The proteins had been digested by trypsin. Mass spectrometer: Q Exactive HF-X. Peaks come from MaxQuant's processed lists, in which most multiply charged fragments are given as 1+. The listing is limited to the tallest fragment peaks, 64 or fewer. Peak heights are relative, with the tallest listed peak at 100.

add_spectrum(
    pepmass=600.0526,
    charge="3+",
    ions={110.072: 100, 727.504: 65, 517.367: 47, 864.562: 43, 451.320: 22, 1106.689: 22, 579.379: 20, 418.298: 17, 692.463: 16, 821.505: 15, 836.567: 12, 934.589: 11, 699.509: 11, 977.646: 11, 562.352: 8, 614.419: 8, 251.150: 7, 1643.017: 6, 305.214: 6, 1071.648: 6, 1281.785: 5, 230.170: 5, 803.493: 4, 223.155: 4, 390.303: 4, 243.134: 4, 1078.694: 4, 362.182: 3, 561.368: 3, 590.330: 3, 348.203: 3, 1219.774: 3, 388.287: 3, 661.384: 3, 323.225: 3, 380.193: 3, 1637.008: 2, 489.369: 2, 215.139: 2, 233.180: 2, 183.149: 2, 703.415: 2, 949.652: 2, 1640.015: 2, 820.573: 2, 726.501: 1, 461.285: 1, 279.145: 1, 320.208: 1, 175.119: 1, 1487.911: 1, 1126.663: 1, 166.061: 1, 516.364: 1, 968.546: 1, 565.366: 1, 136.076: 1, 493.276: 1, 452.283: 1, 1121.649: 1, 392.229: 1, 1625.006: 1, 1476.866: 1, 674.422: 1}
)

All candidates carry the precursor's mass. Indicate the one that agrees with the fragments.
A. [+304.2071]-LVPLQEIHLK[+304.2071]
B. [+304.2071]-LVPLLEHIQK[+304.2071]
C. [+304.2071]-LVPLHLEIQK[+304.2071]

Answer: C
Matched fragment ions of the b and y series: 8 for A, 12 for B and 16 for C.

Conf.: 0.99
Assigned peaks:
imm. H	110.072
internal LE-CO	215.139
internal LH-CO	223.155
internal LE	243.134
internal LH	251.150
cleaved tag	305.214
internal PLH	348.203
internal HLE-H2O	362.182
internal HLE	380.193
a1	390.303
b1	418.298
y1	451.320
internal PLHL	461.285
a2	489.369
internal LHLE	493.276
b2	517.367
y2-H2O	561.368
y2-NH3	562.352
y2	579.379
internal PLHLE	590.330
b3	614.419
b9^2	674.422
y3	692.463
a4	699.509
internal PLHLEI	703.415
b4	727.504
y4-H2O	803.493
y4	821.505
a5	836.567
b5	864.562
y5	934.589
a6	949.652
b6	977.646
y6	1071.648
a7	1078.694
b7	1106.689
b8	1219.774
y8	1281.785